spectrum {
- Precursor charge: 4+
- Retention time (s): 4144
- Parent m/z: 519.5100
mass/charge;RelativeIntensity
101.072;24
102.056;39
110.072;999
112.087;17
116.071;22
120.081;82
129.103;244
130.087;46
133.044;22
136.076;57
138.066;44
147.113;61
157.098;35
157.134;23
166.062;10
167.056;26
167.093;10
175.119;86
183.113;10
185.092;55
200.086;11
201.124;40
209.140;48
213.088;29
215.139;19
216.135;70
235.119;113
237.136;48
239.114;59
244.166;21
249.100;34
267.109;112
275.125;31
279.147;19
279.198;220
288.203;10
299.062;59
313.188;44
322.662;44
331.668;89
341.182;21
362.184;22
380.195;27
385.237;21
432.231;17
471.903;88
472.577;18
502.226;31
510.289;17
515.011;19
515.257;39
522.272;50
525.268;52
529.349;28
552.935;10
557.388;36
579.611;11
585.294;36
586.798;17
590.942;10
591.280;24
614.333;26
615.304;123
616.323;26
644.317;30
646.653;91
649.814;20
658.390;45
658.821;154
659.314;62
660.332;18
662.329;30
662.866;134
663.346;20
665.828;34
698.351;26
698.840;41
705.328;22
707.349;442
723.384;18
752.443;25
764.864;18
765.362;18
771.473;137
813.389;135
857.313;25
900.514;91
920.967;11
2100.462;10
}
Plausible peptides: {"HPSKPDPSGEC[+57.0215]NPDLRLR": "almost certain"}
PTMs: carbamidomethylation on C11 | Molecular formula: C86H139N29O29S | Calculated monoisotopic mass: 2074.0014 Da | Precursor error: +4.6 ppm | Organism: Homo sapiens | Residues the ladder does not order: C11-N12, P13-D14, L15-R16
Assigned peaks: [(102.06, "imm E"), (110.07, "imm H"), (112.09, "imm R-NH3"), (133.04, "imm C(cam)"), (157.10, "internal PS-CO"), (175.12, "y1+"), (185.09, "internal PS"), (213.09, "internal PD"), (216.14, "internal SK"), (235.12, "b2+"), (279.20, "y4++"), (288.20, "y2+"), (313.19, "internal PSK"), (322.66, "b6-H2O++"), (331.67, "b6++"), (341.18, "internal KPD"), (380.20, "b7++"), (385.24, "y6++"), (432.23, "b4-H2O+"), (471.90, "y12+++"), (515.01, "p-H2O++++"), (515.26, "p-NH3++++"), (522.27, "y8++"), (525.27, "internal PSKPD"), (557.39, "y4+"), (585.29, "y15+++"), (586.80, "y9++"), (615.30, "y10++"), (644.32, "b6-H2O+"), (646.65, "y17+++"), (649.81, "y11-H2O++"), (658.82, "y11++"), (662.33, "b6+"), (698.35, "y12-H2O++"), (698.84, "y12-NH3++"), (707.35, "y12++"), (752.44, "y6-NH3+"), (764.86, "y13++"), (765.36, "y13++ 13C"), (813.39, "y14++")]

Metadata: Taxon: Homo sapiens. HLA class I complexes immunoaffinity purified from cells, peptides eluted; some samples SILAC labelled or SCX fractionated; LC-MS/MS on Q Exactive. Sample conditions: material: cells; extract: HLA class I bound peptides (immunoprecipitation); fraction: SCX fraction 3. The experiment used HCD for fragmentation.